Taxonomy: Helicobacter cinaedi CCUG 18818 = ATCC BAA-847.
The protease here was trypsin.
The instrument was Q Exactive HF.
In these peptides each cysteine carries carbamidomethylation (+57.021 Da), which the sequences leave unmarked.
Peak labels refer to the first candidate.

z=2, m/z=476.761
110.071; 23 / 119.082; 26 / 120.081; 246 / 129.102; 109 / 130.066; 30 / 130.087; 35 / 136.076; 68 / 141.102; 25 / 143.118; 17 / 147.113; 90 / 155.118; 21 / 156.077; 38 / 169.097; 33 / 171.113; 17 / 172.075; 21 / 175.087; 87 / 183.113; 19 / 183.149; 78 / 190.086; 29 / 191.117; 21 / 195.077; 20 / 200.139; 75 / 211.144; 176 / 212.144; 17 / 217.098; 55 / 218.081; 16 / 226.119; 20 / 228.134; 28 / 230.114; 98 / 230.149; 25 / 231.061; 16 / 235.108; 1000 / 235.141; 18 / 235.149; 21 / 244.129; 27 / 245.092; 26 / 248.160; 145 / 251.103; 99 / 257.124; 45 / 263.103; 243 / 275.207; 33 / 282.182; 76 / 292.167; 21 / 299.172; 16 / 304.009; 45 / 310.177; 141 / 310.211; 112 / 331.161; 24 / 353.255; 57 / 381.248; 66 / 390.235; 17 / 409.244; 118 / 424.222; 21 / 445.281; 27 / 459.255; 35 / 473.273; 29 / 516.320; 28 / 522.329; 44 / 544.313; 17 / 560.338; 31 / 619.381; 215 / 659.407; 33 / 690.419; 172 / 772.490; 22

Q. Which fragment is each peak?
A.
y1 +K	147.113
y2 +Y	310.177
y3 +V	409.244
y4 +L	522.329
y5 +P	619.381
y6 +A	690.419
b2 +DF	263.103
y1-H2O	129.102
y1-NH3	130.087
y2-H2O	292.167
b2-H2O	245.092
a2	235.108
AP-CO internal	141.102
AP internal	169.097
PL-CO internal	183.149
PL internal	211.144
APL internal	282.182
PLV internal	310.211
APLV internal	381.248
PLVY internal	473.273
immonium F	120.081
immonium Y	136.076

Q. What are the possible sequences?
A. DFAPLVYK
Assignment confidence: confident, 99%

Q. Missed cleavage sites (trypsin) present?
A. None present.

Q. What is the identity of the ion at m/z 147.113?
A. The signal at m/z 147.113 is annotated y1: the last residue (K), charge 1+.

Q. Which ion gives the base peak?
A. m/z 235.108 = a2; the first 2 residues (DF), charge 1+, minus CO.

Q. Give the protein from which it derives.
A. Plasminogen-binding protein PgbB domain protein (HCCG_01591, A0ABN0BE26), residues 301 to 308 (shared; other genes: 1).